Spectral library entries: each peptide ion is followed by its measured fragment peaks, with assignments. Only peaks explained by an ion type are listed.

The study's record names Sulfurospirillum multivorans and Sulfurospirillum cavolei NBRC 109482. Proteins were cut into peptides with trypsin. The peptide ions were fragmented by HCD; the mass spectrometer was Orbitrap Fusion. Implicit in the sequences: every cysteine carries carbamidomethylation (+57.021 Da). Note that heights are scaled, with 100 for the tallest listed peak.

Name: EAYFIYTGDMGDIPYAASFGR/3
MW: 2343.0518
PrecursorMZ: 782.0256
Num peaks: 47
120.081 14 imm F
136.076 16 imm Y
173.092 2 a2
175.119 3 y1
183.149 3 internal IP-CO
201.087 5 b2
211.144 2 internal IP
233.129 12 internal PY-CO
233.165 2 internal FI-CO
261.123 8 internal PY
261.160 2 internal FI
265.118 2 internal YT
274.103 3 internal TGD
283.144 2 internal YF-CO
304.096 4 internal GDM
311.139 3 internal YF
332.161 5 internal PYA
346.139 3 b3-H2O
364.150 10 b3
379.210 2 y3
382.176 2 internal AYF
403.198 2 internal PYAA
424.223 2 internal YFI
434.719 25 y8 2+
437.167 2 internal YTGD
466.240 9 y4
483.224 4 a4
493.209 6 b4-H2O
495.260 2 internal AYFI
511.219 9 b4
537.278 13 y5
596.308 3 a5
606.293 5 b5-H2O
608.316 30 y6
624.303 8 b5
759.372 2 a6
769.355 2 b6-H2O
771.379 20 y7
787.367 4 b6
851.402 2 y8-NH3
868.432 100 y8
888.416 2 b7
981.516 4 y9
1060.461 3 b9
1096.544 2 y10
1153.565 4 y11
1363.552 3 b12
Estimated probability: 0.99

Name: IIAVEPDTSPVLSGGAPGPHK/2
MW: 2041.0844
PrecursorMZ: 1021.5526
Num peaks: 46
129.102 3 y1-H2O
143.118 13 internal AV-CO
171.113 24 internal AV
185.128 5 internal IA
199.180 36 a2
201.123 3 internal LS
213.087 6 internal PD
227.175 55 b2
229.118 8 internal VE
284.197 12 internal IAV
298.212 100 b3
300.155 24 internal AVE
314.134 8 internal PDT
369.286 24 a4
381.224 5 y3
389.193 3 internal PGPH
397.281 28 b4
401.166 8 internal PDTS
413.239 40 internal IAVE
438.245 4 y4
498.329 11 a5
526.324 16 b5
535.299 55 y5
558.812 4 y12 2+
559.314 5 y12 2+ iso1
597.289 3 internal PDTSPV
606.337 6 y6
663.358 5 y7
720.379 18 y8
749.886 4 y16-H2O 2+
758.892 25 y16 2+
807.411 25 y9
814.407 4 y17-H2O 2+
823.414 3 y17 2+
908.471 3 y19 2+
920.496 14 y10
1013.045 3 p-NH3 2+
1019.562 3 y11
1116.616 43 y12
1117.620 57 y12 iso1
1203.648 13 y13
1204.652 18 y13 iso1
1304.698 10 y14
1419.724 3 y15
1516.776 48 y16
1645.819 5 y17
Estimated probability: 0.99

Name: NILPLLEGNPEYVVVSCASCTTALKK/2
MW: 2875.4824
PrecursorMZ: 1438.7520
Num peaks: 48
129.102 11 y1-H2O
183.149 7 internal LP-CO
200.139 53 a2
211.144 22 internal LP
228.134 98 b2
275.207 12 y2
323.208 8 b3-H2O
324.228 31 internal ILP
341.218 55 b3
388.292 5 y3
414.198 5 internal LEGN
438.271 20 b4
453.271 44 internal PLLE
459.329 11 y4
489.235 9 internal PEYV
510.292 12 internal PLLEG
523.360 6 a5
534.329 6 b5-NH3
551.355 22 b5
560.377 8 y5
624.335 61 internal PLLEGN
636.444 11 a6
661.424 11 y6
664.438 25 b6
765.486 5 a7
776.455 8 b7-NH3
793.484 26 b7
821.457 5 y7
850.503 12 b8
908.488 17 y8
936.553 6 a9
946.535 5 b9-H2O
947.520 10 b9-NH3
964.548 27 b9
979.523 14 y9
1042.512 7 y19 2+
1107.032 7 y20 2+
1139.553 11 y10
1226.586 56 y11
1259.636 10 y23-H2O 2+
1268.644 100 y23 2+
1325.184 30 y24 2+
1325.660 45 y12
1424.722 29 y13
1429.742 5 p-H2O 2+
1430.240 12 p-NH3 2+
1523.789 19 y14
1912.949 37 y17
Estimated probability: 0.99

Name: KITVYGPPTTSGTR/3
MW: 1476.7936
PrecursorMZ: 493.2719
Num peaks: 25
136.076 40 imm Y
158.092 4 y1-NH3
175.119 15 y1
242.186 4 b2
333.188 9 y3
360.188 6 y7 2+
399.709 22 y8-H2O 2+
408.714 20 y8 2+
414.308 4 a4
420.220 24 y4
421.209 8 internal TVYG
428.220 6 y9-H2O 2+
442.303 13 b4
521.268 31 y5
622.317 27 y6
634.393 14 a6
644.378 11 b6-H2O
662.388 62 b6
701.359 46 y7-H2O
719.369 100 y7
759.442 4 b7
798.412 5 y8-H2O
816.424 4 y8
855.434 10 y9-H2O
1018.497 6 y10-H2O
Estimated probability: 0.99